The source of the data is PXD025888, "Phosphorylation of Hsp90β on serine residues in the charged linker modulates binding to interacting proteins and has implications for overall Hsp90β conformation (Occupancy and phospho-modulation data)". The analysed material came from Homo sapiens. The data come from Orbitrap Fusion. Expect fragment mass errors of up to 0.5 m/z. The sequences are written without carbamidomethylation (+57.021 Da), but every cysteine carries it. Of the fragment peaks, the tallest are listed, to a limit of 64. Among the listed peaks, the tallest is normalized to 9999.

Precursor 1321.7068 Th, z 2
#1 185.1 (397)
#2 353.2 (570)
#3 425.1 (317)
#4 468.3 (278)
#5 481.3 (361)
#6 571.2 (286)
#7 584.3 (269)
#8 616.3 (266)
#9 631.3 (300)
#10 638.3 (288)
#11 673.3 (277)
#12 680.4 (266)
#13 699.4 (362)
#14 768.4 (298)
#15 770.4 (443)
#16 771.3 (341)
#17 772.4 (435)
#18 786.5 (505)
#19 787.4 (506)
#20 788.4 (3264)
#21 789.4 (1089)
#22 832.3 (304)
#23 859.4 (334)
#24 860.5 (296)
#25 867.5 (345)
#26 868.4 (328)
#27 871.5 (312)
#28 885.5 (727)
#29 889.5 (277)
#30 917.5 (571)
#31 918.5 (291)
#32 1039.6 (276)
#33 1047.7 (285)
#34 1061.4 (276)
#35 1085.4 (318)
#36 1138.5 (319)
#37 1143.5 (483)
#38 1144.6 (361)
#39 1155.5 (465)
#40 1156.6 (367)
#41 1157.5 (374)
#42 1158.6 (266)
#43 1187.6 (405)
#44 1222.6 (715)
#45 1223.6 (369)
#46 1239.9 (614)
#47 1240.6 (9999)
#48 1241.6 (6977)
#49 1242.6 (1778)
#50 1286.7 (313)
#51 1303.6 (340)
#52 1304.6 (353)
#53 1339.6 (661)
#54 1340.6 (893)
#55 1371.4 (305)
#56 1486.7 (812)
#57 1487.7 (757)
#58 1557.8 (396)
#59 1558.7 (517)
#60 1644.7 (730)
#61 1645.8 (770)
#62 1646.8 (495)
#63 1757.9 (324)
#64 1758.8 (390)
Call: LVAGSTDQLLSAFVPPEEPPLQPAR(+10.01) (0.99)
Molecular formula: C113[13C]6H190N26[15N]4O37
Monoisotopic mass: 2641.3991 Da
Precursor error: -0.0 ppm
Intensity explained: 70%
Bonds covered: 12 of 24
From protein: Ribosome biogenesis protein BOP1 (BOP1, Q14137)
Precursor neutral mass: 2641.399 Da
Assigned peaks:
y3	353.2
y4	481.3
a7	616.3
y6-H2O	673.3
b8	772.4
y7	788.4
y7 13C	789.4
b9-H2O	867.5
b9	885.5
y8	917.5
y8 13C	918.5
b11	1085.4
b12-H2O	1138.5
y10	1143.5
y10 13C	1144.6
b12	1156.6
y11-H2O	1222.6
y11	1240.6
y11 13C	1241.6
b13-NH3	1286.7
b13	1303.6
y12	1339.6
y13	1486.7
y13 13C	1487.7
y14	1557.8
y15	1644.7
y15 13C	1645.8
y16	1757.9
y16 13C	1758.8